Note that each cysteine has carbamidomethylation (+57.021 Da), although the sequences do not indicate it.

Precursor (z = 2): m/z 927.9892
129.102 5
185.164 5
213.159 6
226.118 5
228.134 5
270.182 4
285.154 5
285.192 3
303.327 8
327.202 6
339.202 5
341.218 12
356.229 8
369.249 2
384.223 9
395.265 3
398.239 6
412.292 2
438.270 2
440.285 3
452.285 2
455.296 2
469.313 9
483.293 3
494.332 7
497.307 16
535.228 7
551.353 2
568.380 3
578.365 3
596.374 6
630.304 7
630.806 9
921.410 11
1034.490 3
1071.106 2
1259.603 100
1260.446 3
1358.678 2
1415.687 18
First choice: IVAGVGVPQISAIDECAR
Conf.: high
Molecular formula: C79H135N23O26S | Monoisotopic mass: 1853.9669 Da | Share of listed intensity explained: 78% | Bonds covered: 8 of 17 | Precursor neutral mass: 1853.964 Da
Assignments:
- y4, 535.23
- y8, 921.41
- y9 +I, 1034.49
- y11 +PQ, 1259.60
- y11++, 630.30
- y12 +V, 1358.68
- y13 +G, 1415.69
- b2 +IV, 213.16
- b4 +AG, 341.22
- b5 +V, 440.29
- b6 +G, 497.31
- b7 +V, 596.37
- b7-H2O, 578.37
- a2, 185.16
- a5, 412.29
- a6, 469.31
- a7, 568.38
- int PQ, 226.12
- int VAG, 228.13
- int AGVG, 285.15
- int VAGV, 327.20
- int PQI, 339.20
- int VPQI, 438.27
- y11++ iso1, 630.81

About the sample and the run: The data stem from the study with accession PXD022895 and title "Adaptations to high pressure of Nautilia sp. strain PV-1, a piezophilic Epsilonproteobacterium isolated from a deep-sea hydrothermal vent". Species of origin: Nautilia sp. PV-1. Sample conditions: strain: PV-1; material: cells; genome: NZ_CP026530. The enzyme used for digestion was trypsin. The instrument used was Q Exactive HF.